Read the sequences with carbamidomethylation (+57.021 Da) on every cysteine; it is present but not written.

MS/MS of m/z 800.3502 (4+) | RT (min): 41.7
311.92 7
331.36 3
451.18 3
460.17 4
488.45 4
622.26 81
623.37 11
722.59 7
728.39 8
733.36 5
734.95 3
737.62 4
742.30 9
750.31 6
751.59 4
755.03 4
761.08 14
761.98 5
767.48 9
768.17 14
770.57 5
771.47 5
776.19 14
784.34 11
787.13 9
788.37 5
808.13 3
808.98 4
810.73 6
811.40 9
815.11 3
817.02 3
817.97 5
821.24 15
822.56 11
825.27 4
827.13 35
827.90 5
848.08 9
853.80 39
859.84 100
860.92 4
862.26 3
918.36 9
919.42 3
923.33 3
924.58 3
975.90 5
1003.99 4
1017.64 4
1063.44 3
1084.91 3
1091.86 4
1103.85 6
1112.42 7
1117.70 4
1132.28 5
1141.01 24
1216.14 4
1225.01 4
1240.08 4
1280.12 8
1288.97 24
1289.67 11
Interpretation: MGRFPVREDLS(ph)DVT(ph)DEDTGPAQPPPPSK
Confidence in the match: likely, 80%
Not ruled out: MGRFPVREDLS(ph)DVTDEDT(ph)GPAQPPPPSK - unlikely, 10%
Protein match: Rab-like protein 6 (Rabl6, Q5U3K5); Taxon: Mus musculus
Annotation, taking the likeliest candidate: 859.84 b22^3, 622.26 y6, 853.80 b22-H2O^3, 827.13 b22-H3PO4^3, 1288.97 b22^2, 1141.01 b19^2, 821.24 y8, 776.19 p-H3PO4^4, 761.08 b19^3, 784.34 b21-H3PO4^3, 623.37 y6 M+1, 742.30 b12^2 or b18^3, 918.36 y9, 1280.12 b22-H2O^2, 1112.42 b18^2, 750.31 y7, 1240.08 b22-H3PO4^2, 1225.01 b21^2, 808.98 y15^2, 1091.86 b19-H3PO4^2, 1063.44 b18-H3PO4^2, 919.42 y9 M+1

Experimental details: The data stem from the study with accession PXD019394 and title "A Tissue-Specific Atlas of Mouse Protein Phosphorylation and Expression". Sampled organism(s): Mus musculus. Sample conditions: run type: fraction series; material: testis; extract: phosphopeptides, SCX-IMAC enrichment; fraction: 10. Protease used: trypsin. Precursors were fragmented using CID; instrument: LTQ Orbitrap. MS2 resolution: low (0.5 m/z tolerance).